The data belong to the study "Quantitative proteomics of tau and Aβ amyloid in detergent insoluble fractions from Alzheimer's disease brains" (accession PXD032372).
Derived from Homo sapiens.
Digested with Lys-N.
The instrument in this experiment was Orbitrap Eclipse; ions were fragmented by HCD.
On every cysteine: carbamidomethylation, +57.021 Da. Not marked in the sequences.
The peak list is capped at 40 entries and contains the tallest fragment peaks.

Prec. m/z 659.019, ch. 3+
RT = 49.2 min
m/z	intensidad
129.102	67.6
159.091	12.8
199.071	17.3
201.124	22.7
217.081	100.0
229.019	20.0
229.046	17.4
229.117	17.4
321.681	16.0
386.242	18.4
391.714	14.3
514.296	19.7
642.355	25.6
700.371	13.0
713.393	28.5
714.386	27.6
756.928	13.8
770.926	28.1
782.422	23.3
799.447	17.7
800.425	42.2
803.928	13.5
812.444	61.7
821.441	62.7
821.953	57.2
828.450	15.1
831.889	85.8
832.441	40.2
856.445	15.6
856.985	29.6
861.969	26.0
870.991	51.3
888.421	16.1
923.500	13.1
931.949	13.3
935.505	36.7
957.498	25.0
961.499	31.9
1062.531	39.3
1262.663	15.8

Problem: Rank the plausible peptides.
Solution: KSVAQQASLTEQRLTVES [99%]

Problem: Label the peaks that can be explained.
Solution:
* 201.124 = int SL
* 217.081 = y2-H2O
* 229.117 = int VE
* 321.681 = b6^2
* 386.242 = b4
* 391.714 = b8-H2O^2
* 514.296 = b5
* 642.355 = b6
* 713.393 = b7
* 714.386 = b13^2
* 770.926 = b14^2
* 782.422 = b8-H2O
* 800.425 = b8
* 812.444 = b15-H2O^2
* 821.441 = b15^2
* 832.441 = y7
* 861.969 = b16-H2O^2
* 870.991 = b16^2
* 935.505 = b17^2
* 961.499 = y8
* 1062.531 = y9
* 1262.663 = y11